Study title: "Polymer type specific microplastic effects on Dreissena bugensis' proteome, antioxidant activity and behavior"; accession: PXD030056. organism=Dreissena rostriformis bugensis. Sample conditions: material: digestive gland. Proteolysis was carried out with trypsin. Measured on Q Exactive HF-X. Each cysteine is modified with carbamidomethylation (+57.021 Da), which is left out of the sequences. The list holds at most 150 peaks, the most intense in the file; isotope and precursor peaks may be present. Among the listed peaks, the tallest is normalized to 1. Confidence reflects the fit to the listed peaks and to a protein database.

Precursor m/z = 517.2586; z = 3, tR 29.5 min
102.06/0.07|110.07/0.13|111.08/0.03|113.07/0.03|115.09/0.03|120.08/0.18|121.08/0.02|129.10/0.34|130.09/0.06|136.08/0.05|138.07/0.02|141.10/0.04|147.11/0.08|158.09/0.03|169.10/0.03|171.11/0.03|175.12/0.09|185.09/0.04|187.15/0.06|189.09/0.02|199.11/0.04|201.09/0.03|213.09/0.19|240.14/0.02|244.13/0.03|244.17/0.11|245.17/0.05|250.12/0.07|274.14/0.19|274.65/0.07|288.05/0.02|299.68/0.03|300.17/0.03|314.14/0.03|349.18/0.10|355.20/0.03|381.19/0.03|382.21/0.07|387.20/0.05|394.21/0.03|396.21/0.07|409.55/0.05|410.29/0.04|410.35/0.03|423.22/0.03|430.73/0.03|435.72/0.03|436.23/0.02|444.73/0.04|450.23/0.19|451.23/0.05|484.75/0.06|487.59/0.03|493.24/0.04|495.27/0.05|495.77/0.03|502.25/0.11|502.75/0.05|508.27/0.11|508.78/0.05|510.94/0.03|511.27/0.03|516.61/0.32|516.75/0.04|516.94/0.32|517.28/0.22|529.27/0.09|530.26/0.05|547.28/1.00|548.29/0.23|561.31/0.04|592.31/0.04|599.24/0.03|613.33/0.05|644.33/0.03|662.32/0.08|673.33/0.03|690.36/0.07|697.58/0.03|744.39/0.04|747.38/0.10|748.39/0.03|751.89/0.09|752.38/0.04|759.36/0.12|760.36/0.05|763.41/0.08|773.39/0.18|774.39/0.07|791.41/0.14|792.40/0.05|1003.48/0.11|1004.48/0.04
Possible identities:
#1 FKREETPDPTSSR (0.99)
Formula: C65H104N20O24
Calculated mass: 1548.7532 Da
Precursor error: +0.5 ppm
Bonds covered: 8 of 12
Precursor neutral mass: 1548.754 Da
Marked peaks:
  102.06 Imm-E
  120.08 Imm-F
  121.08 Imm-F iso1
  158.09 y1-NH3
  171.11 internal TP-CO
  175.12 y1
  185.09 internal PD-CO
  189.09 internal TS
  199.11 internal TP
  213.09 internal PD
  274.14 y5++
  274.65 y5++ iso1
  349.18 y3
  387.20 b6-H2O++
  396.21 b6++
  435.72 b7-H2O++
  436.23 b7-H2O++ iso1
  444.73 b7++
  450.23 y4
  451.23 y4 iso1
  493.24 b8-H2O++
  502.25 b8++
  502.75 b8++ iso1
  529.27 y5-H2O
  530.26 y5-NH3
  547.28 y5
  548.29 y5 iso1
  561.31 b4
  662.32 y6
  673.33 b5-NH3
  690.36 b5
  759.36 y7
  760.36 y7 iso1
  763.41 a6
  773.39 b6-H2O
  774.39 b6-H2O iso1
  791.41 b6
  792.40 b6 iso1
  1003.48 b8
  1004.48 b8 iso1